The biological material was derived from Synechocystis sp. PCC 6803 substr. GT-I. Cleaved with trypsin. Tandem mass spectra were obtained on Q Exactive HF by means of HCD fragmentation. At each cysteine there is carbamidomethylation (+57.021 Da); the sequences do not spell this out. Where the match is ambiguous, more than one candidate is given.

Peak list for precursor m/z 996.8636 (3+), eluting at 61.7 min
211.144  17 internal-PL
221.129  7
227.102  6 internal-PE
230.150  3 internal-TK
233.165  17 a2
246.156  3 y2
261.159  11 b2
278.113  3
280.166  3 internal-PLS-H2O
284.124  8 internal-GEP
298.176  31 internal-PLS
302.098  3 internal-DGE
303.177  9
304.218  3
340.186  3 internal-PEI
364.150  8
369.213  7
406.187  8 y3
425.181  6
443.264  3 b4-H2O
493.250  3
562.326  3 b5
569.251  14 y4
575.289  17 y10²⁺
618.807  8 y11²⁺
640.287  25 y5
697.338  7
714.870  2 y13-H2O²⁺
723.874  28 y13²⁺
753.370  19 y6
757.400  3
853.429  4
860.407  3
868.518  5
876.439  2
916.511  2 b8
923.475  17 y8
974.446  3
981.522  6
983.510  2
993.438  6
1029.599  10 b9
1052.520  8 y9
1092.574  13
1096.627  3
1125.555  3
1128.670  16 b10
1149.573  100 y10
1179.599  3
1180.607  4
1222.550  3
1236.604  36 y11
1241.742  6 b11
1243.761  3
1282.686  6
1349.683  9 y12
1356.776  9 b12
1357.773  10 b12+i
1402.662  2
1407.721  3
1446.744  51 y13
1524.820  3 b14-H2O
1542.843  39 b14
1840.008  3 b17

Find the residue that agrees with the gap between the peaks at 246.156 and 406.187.
The residue mass of cysteine (C) with carbamidomethylation is 160.031, which matches the gap of 160.031.

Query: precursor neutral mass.
2987.569 Da, found by subtracting 1.00728 from the m/z and multiplying the difference by 3.

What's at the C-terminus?
Arginine [R].

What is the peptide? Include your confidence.
FISLTKPEIVIDGEPLSPEGLIAYCAR (0.99)

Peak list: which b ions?
b2, b5, b8, b9, b10, b11, b12, b14 and b17.

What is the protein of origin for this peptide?
Flavin-dependent thymidylate synthase (thyX, P73053), residues 5 to 31.

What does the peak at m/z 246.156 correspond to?
Peak at m/z 246.156, assigned y2: the last 2 residues (AR), charge 1+.